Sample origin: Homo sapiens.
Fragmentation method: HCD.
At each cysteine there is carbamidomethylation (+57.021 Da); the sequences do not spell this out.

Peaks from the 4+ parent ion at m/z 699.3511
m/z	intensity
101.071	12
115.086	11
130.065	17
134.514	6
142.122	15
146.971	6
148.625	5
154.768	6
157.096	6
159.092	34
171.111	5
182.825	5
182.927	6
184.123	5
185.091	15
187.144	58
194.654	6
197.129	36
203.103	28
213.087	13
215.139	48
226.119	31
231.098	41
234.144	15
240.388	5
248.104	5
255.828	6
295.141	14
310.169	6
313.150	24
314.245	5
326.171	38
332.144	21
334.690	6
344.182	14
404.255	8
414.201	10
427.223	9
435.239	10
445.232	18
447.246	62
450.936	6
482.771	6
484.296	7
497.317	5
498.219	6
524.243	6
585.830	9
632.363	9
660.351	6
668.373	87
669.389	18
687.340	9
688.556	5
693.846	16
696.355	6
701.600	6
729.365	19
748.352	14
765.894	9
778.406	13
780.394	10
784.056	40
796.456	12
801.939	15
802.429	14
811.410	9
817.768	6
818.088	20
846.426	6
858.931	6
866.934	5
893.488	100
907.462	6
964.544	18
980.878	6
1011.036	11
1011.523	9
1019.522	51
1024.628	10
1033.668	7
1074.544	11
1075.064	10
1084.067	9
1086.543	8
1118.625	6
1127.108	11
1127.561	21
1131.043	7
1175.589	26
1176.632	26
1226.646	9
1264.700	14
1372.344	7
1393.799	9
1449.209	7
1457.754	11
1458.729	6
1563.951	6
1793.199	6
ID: ITETPSQPNSHPIQWNAPQPSHISK (confidence 99%)
Formula: C123H188N36O39; Calculated mass: 2793.3834 Da; Precursor error: -2.9 ppm; Share of listed intensity explained: 62%; Residues whose order the peaks leave open: I1-T2, P5-Q7, P8-H11, P12-Q14, P18-Q19, P20-S21, H22-I23, S24-K25
Interpreted peaks: 101.07 (imm Q) | 157.10 (internal PS-CO) | 159.09 (imm W) | 185.09 (internal PS) | 187.14 (a2) | 197.13 (b2-H2O) | 203.10 (internal TE-CO) | 213.09 (internal TE-H2O) | 215.14 (b2) | 226.12 (internal QP) | 231.10 (internal TE) | 234.14 (y2) | 295.14 (internal PSQ-H2O) | 313.15 (internal PSQ) | 326.17 (b3-H2O) | 332.14 (internal TET) | 334.69 (y6 2+) | 344.18 (b3) | 414.20 (internal TPSQ) | 427.22 (b4-H2O) | 435.24 (internal SHPI) | 445.23 (b4) | 447.25 (y8 2+) | 482.77 (y9 2+) | 484.30 (y4) | 660.35 (internal PQPSHI) | 668.37 (y6) | 765.89 (b14 2+) | 778.41 (y7-H2O) | 784.06 (y21 3+) | 801.94 (y14 2+) | 858.93 (b15 2+) | 893.49 (y8) | 1019.52 (y18 2+) | 1074.54 (y19-H2O 2+) | 1175.59 (y21 2+)